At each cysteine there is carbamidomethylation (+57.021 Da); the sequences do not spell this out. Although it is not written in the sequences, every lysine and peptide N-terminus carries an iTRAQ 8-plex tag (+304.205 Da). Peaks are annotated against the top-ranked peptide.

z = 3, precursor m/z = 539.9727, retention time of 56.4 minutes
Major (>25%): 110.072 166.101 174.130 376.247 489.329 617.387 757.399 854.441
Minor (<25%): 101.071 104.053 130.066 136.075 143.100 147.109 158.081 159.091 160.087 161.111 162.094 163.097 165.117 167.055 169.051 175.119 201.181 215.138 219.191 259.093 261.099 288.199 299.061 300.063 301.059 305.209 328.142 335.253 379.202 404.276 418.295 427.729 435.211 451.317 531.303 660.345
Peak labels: 101.071 immonium Q, 159.091 immonium W, 175.119 y1, 288.199 y2, 305.209 whole tag, 376.247 b1, 379.202 y6^2+, 427.729 y7^2+, 489.329 b2, 531.303 y4, 617.387 b3, 660.345 y5, 757.399 y6, 854.441 y7
Candidate peptides:
#1 ALQFPPEGWLR 99%
Mods: only the fixed ones
Chemical formula: C70[13C]7H116N19[15N]O18
Calculated monoisotopic mass: 1616.8982 Da
Precursor mass error: -1.2 ppm
Cleavages seen: 9 of 10
Observed mass: 1616.896 Da

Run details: For digestion, trypsin was used. Instrument of acquisition: Q Exactive.